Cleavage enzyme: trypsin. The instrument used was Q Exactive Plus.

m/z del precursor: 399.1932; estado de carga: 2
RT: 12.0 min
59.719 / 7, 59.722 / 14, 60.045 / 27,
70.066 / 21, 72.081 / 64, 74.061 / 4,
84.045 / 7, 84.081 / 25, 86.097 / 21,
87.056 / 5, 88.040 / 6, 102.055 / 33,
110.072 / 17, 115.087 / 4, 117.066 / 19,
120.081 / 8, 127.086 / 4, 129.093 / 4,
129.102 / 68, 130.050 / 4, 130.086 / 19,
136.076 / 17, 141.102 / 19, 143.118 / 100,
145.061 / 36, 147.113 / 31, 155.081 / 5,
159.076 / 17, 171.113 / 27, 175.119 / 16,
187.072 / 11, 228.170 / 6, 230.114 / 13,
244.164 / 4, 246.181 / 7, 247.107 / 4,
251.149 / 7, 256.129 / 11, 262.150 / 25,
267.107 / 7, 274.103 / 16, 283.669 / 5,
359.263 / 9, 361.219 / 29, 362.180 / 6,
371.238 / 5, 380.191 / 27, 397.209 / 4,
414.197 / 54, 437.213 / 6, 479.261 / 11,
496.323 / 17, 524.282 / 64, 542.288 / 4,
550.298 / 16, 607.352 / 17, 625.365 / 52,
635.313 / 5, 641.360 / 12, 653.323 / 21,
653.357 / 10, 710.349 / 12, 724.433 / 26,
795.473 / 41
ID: SGEYVSR
Certainty: 99%
Also possible: none close
Molecular formula: C33H52N10O13; Monoisotopic mass: 796.3715 Da; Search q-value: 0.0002; Order taken from the database: none
Assignments: 175.119 [y1], 262.150 [y2], 361.219 [y3], 524.282 [y4], 653.323 [y5], 710.349 [y6], 145.061 [b2], 274.103 [b3], 635.313 [y5-H2O], 60.045 [a1], 117.066 [a2], 72.081 [immonium V], 84.045 [immonium E-H2O], 102.055 [immonium E], 136.076 [immonium Y]
Another precursor seems to contribute: AVEHLVK (2+, m/z 398.24): 147.113 [y1], 171.113 [b2], 246.181 [y2], 359.263 [y3], 437.213 [b4], 496.323 [y4], 550.298 [b5], 625.365 [y5], 724.433 [y6]